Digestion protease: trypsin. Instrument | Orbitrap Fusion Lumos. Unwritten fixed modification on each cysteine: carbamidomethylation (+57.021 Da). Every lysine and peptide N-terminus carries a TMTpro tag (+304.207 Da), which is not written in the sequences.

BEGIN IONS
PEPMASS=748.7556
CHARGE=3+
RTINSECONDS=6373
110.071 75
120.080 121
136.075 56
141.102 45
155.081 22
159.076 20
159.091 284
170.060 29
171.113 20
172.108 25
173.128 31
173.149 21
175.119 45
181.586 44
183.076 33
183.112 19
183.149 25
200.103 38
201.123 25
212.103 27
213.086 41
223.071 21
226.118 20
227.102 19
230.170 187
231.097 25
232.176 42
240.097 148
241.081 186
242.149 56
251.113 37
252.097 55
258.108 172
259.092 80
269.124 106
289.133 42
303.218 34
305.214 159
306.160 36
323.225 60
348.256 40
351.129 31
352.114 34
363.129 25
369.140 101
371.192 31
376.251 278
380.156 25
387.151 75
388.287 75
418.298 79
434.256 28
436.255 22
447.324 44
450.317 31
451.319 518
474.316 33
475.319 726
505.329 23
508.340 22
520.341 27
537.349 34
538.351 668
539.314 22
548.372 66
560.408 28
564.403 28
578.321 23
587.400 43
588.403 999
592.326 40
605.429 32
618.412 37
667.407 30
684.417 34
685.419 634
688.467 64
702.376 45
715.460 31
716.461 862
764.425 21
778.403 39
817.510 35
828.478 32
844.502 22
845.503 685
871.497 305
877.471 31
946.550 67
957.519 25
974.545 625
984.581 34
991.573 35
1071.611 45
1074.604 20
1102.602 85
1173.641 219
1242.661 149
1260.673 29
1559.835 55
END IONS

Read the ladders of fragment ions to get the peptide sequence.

The precursor ion at m/z 748.7556 carries charge 3+, so its neutral mass is 2243.245 Da.

The y series is read from the C-terminus and starts from water plus a proton (19.018):
y1 451.319: +432.301 = K(+304.21)
y2 538.351: +87.032 = S
y3 685.419: +147.068 = F
y4 871.497: +186.078 = W
y5 984.581: +113.084 = L/I
y6 1071.611: +87.030 = S
Step from the last y ion to MH+: 1172.64 = residues left unassigned

b ladder, read from the N-terminal end, beginning with a proton (1.007):
b1 376.251: +375.244 = A with the terminal +304.21
b2 475.319: +99.068 = V
b3 588.403: +113.084 = L/I
b4 716.461: +128.058 = Q
b5 845.503: +129.042 = E
b6 974.545: +129.042 = E
b7 1102.602: +128.057 = Q
b8 1173.641: +71.039 = A
b9 1260.673: +87.032 = S
b11 1559.835: +299.162 = maybe L/I + W; order not shown
Remainder from the last b ion to MH+ minus water: 666.41 = residues left unassigned

Record: peptide AVLQEEQASLWFSK, matched; mass 2243.245 Da, calculated. The ladders do not distinguish L from I.

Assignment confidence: 0.99
What each peak is:
  451.32 y1
  538.35 y2
  685.42 y3
  871.50 y4
  436.26 y4++
  984.58 y5
  1071.61 y6
  376.25 b1
  475.32 b2
  588.40 b3
  716.46 b4
  845.50 b5
  974.55 b6
  1102.60 b7
  1173.64 b8
  1260.67 b9
  1559.84 b11
  520.34 y2-H2O
  667.41 y3-H2O
  828.48 b5-NH3
  957.52 b6-NH3
  1242.66 b9-H2O
  348.26 a1
  447.32 a2
  560.41 a3
  688.47 a4
  817.51 a5
  946.55 a6
  1074.60 a7
  159.08 AS internal
  172.11 QA-CO internal
  173.13 SL-CO internal
  183.11 SL-H2O internal
  200.10 QA internal
  201.12 SL internal
  231.10 EE-CO internal
  240.10 QE-H2O internal
  241.08 EE-H2O internal
  242.15 LQ internal
  258.11 QE internal
  259.09 EE internal
  369.14 QEE-H2O internal
  371.19 LQE internal
  387.15 QEE internal
  120.08 F immonium
  159.09 W immonium
  305.21 intact tag